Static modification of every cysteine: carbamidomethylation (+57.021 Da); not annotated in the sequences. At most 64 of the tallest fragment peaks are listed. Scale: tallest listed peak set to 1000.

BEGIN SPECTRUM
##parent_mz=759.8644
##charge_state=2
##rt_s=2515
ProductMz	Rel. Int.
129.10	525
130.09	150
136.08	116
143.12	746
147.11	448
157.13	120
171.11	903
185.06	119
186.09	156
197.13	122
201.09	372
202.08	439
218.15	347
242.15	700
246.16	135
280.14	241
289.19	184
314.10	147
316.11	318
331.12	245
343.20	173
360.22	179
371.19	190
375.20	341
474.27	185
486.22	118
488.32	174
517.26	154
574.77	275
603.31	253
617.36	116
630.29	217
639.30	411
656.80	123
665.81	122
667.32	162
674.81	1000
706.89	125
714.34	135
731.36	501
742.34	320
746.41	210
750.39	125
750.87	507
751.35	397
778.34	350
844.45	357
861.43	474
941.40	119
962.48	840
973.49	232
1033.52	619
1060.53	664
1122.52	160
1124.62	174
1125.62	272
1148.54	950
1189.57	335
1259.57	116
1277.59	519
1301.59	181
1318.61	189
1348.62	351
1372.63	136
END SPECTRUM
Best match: GLAEDATDEEKAAAK, probability 99%
Modifications: none
Precursor mass error: -4.4 ppm
Observed mass: 1517.714 Da
Order not shown by the fragments: none
Fragment matches: 147.11 [y1] | 218.15 [y2] | 289.19 [y3] | 360.22 [y4] | 488.32 [y5] | 617.36 [y6] | 746.41 [y7] | 861.43 [y8] | 962.48 [y9] | 1033.52 [y10] | 517.26 [y10^2] | 1148.54 [y11] | 574.77 [y11^2] | 1277.59 [y12] | 639.30 [y12^2] | 1348.62 [y13] | 674.81 [y13^2] | 731.36 [y14^2] | 171.11 [b2] | 242.15 [b3] | 371.19 [b4] | 486.22 [b5] | 1301.59 [b13] | 1372.63 [b14] | 129.10 [y1-H2O] | 130.09 [y1-NH3] | 343.20 [y4-NH3] | 1259.57 [y12-H2O] | 630.29 [y12-H2O^2] | 665.81 [y13-H2O^2] | 143.12 [a2] | 750.87 [prec-H2O^2] | 751.35 [prec-NH3^2] | 201.09 [AE internal] | 316.11 [AED internal]

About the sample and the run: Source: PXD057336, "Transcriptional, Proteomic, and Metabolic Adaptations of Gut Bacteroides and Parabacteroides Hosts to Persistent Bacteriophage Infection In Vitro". Proteolysis: trypsin. The peptide ions were fragmented by HCD; the mass spectrometer was Orbitrap Exploris 480.